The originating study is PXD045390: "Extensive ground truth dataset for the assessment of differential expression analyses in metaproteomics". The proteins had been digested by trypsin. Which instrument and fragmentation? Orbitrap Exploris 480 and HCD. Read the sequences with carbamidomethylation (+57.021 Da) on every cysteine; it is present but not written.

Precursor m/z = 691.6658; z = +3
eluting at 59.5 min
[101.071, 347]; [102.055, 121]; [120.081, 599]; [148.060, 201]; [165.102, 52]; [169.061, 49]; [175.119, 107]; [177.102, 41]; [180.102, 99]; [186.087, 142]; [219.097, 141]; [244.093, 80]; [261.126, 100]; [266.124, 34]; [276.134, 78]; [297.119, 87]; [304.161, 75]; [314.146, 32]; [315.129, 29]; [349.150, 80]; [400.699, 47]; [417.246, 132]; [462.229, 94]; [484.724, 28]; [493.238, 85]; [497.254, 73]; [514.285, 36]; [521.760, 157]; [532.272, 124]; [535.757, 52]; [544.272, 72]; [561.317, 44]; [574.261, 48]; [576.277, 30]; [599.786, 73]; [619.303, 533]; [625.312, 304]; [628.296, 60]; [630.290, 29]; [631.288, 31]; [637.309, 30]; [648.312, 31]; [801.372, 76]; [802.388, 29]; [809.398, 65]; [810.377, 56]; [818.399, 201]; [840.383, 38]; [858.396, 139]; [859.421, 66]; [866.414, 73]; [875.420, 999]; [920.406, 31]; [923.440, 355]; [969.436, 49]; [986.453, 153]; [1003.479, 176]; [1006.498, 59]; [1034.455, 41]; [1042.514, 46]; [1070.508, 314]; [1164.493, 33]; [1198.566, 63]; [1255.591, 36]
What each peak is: 101.07 [immonium Q], 102.06 [immonium E], 120.08 [immonium F], 175.12 [y1], 186.09 [QG internal], 261.13 [b2], 266.12 [HQ internal], 276.13 [FQ internal], 304.16 [y2], 314.15 [QGQ internal], 400.70 [y7-18^2], 417.25 [y3], 493.24 [y9-18^2], 497.25 [b4], 532.27 [y4], 535.76 [b10^2], 561.32 [b5-64], 574.26 [PSGGFQ internal], 599.79 [b11^2], 619.30 [y5], 625.31 [b5], 628.30 [b12^2], 801.37 [y7-17], 809.40 [b7], 818.40 [y7], 858.40 [y8-17], 866.41 [b8], 875.42 [y8], 923.44 [b9], 986.45 [y9-17], 1003.48 [y9], 1042.51 [a10], 1070.51 [b10], 1198.57 [b11], 1255.59 [b12]
Best candidate: IM[Oxidation]VHQPSGGFQGQASDIER 99%
Modifications: oxidation on M2 | Molecular formula: C87H137N27O30S | Monoisotopic mass: 2071.9745 Da | Error: +0.5 ppm | Share of listed intensity explained: 77% | Bonds covered: 14 of 18 | Neutral mass: 2071.976 Da
Further peaks fit a co-eluting peptide: YGQLNADSANEAE, charge 2, m/z 691.30; its peaks: 148.06 [y1], 219.10 [y2], 349.15 [b3], 576.28 [b5], 920.41 [b9], 1034.46 [b10]